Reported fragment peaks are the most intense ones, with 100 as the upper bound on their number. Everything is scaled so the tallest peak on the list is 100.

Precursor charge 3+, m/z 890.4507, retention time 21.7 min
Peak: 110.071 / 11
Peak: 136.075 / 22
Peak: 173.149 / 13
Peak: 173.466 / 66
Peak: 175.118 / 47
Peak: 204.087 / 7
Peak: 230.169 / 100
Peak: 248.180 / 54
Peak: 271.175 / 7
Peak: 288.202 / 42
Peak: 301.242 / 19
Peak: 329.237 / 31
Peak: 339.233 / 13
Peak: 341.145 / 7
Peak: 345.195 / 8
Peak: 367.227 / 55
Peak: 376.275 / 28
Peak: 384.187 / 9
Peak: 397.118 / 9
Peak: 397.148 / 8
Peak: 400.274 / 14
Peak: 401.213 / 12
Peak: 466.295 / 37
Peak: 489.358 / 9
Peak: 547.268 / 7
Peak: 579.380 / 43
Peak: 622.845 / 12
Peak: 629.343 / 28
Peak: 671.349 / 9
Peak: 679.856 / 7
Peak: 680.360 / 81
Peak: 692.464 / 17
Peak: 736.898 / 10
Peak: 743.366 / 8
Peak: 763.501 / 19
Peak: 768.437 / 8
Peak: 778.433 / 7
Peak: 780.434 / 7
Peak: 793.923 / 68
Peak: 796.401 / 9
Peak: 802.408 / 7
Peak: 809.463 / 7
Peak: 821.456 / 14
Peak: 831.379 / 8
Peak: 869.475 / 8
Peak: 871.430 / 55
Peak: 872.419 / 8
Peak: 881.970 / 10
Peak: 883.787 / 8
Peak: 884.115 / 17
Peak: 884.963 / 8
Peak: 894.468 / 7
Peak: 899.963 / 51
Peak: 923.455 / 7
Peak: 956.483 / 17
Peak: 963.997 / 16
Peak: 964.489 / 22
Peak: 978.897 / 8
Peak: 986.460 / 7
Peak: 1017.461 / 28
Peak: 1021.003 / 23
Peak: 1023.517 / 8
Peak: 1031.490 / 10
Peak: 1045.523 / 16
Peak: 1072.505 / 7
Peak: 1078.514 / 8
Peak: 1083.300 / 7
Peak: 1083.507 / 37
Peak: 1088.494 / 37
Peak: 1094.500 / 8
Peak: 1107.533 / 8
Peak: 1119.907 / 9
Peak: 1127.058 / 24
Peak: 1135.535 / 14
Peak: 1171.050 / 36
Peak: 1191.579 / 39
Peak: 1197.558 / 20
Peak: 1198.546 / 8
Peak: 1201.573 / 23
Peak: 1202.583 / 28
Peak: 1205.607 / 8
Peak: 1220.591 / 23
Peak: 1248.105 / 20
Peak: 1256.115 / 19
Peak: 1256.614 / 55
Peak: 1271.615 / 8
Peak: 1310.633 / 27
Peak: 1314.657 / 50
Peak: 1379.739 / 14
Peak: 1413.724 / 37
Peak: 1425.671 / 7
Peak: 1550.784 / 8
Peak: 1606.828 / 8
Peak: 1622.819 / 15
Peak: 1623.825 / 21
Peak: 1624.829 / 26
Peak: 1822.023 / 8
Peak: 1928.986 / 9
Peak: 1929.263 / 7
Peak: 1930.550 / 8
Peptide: [TMT6plex]-VAGGDEEK[TMT6plex]DLNPN[Deamidated]QYYEIR, probability 99%
Mods: a TMT 6/10/11-plex tag on the N-terminus, a TMT 6/10/11-plex tag on K8 and deamidation on N13; Elemental formula: C111[13C]8H183N27[15N]2O40; Theoretical neutral mass: 2668.3386 Da; Precursor error: -3.1 ppm; Intensity explained: 45%; Bonds covered: 16 of 18; Protein: Probable lysine--tRNA ligase, cytoplasmic (CTHT_0044380, G0S934); Residues: 75-93; Species: Chaetomium thermophilum; Order not shown by the fragments: E7-K8
Peak labels:
  136.075 immonium Y
  175.118 y1
  230.169 cleaved tag
  271.175 y2-NH3
  288.202 y2
  301.242 a1
  329.237 b1
  341.145 internal PN[Deamidated]Q
  400.274 b2
  622.845 b8++
  629.343 b5
  671.349 b9-H2O++
  680.360 b9++
  736.898 b10++
  743.366 y5
  793.923 b11++
  871.430 y6
  899.963 b13++
  956.483 y13++
  963.997 b14++
  986.460 y7
  1021.003 y14++
  1045.523 b15++
  1078.514 y15++
  1083.507 y8
  1127.058 b16++
  1135.535 y17++
  1171.050 y18++
  1191.579 b17++
  1197.558 y9
  1248.105 b18++
  1310.633 y10
  1425.671 y11

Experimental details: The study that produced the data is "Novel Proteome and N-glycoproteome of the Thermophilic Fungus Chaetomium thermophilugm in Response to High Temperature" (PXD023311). Sample: Thermochaetoides thermophila. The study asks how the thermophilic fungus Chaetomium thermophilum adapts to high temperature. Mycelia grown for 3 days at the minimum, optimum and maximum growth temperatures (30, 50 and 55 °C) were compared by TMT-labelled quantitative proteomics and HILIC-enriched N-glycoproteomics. Protease for the digest: trypsin. For these measurements the instrument was Q Exactive Plus and fragmentation was done by HCD.